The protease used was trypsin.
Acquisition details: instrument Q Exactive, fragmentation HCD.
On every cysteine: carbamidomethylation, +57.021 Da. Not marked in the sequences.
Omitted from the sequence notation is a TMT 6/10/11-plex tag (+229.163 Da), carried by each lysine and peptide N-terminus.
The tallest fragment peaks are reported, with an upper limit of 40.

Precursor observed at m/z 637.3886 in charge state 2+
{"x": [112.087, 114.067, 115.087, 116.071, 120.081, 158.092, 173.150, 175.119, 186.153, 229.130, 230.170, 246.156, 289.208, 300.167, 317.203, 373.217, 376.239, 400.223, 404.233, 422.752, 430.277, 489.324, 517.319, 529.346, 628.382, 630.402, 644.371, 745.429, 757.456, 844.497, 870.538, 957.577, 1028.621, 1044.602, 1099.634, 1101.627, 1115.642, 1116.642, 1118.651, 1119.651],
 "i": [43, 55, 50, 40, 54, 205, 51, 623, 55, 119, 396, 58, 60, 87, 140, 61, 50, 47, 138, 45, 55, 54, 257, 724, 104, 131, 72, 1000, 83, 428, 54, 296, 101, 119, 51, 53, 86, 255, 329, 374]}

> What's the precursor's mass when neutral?
1272.763 Da, the result of (m/z minus 1.00728) times 2.

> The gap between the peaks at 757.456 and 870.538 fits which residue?
The distance between the peaks is 113.082, which fits the residue mass of leucine or isoleucine (L/I), 113.084.

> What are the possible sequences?
SSLLDVLAAR
Confidence: 99%
Could also be: -

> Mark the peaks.
175.119 y1; 246.156 y2; 430.277 y4; 529.346 y5; 644.371 y6; 757.456 y7; 870.538 y8; 317.203 b1; 404.233 b2; 517.319 b3; 630.402 b4; 745.429 b5; 844.497 b6; 957.577 b7; 1028.621 b8; 158.092 y1-NH3; 229.130 y2-NH3; 300.167 y3-NH3; 289.208 a1; 376.239 a2; 489.324 a3; 628.382 precursor-H2O++; 112.087 immonium R-NH3; 230.170 tag ion

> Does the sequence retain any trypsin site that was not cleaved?
None.

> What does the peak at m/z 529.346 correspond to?
Identity of m/z 529.346: y5 - the last 5 residues (VLAAR), charge 1+.